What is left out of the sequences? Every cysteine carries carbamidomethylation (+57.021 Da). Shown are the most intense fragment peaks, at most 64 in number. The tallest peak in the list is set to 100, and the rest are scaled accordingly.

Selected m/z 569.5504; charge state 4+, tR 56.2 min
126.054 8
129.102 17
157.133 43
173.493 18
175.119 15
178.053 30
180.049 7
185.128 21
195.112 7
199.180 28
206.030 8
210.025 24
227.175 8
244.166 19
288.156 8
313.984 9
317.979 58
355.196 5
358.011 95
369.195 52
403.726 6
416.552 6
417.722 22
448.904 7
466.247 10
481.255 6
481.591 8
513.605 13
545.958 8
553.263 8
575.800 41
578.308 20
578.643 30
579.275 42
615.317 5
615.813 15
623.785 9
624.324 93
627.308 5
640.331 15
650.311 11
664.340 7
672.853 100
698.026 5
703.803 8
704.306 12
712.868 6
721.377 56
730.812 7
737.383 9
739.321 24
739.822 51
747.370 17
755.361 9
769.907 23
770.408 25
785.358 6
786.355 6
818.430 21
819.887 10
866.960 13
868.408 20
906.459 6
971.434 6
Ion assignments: y1 +R = 175.12, y5 = 627.31, y10^2+ = 575.80, y11^2+ +P = 624.32, y11^3+ = 416.55, y12^2+ +P = 672.85, y12^3+ = 448.90, y13^2+ +P = 721.38, y13^3+ = 481.26, y14^2+ +P = 769.91, y14^3+ = 513.61, y15^2+ +P = 818.43, y15^3+ = 545.96, y16^2+ +P = 866.96, y16^3+ = 578.31, b2 +AL = 185.13, b6 = 640.33, b7 +P = 737.38, b7^2+ = 369.20, b8^2+ +P = 417.72, b9^2+ +P = 466.25, y11-18^2+ = 615.32, y11-17^2+ = 615.81, y12-17^2+ = 664.34, y13-17^2+ = 712.87, a2 = 157.13, int. PP = 195.11, y13^3+ M+1 = 481.59, y16^3+ M+1 = 578.64, y14^2+ M+1 = 770.41
Putative peptide: ALDDKPPPPPPPVGNRPSMHR (99%)
Modified residues: none
Formula: C100H159N31O28S
Theoretical neutral mass: 2274.1692 Da
Share of listed intensity explained: 54%
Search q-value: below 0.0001
Protein match: WAS/WASL-interacting protein family member 1 (Wipf1, Q8K1I7)
Residues whose order the peaks leave open: A1-L2, D3-K5, P12-R16, P17-H20

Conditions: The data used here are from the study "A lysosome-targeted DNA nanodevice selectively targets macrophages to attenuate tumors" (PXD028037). The specimen is from Mus musculus. The enzyme used for digestion was trypsin. The peptide ions were fragmented by HCD; the mass spectrometer was Orbitrap Fusion Lumos.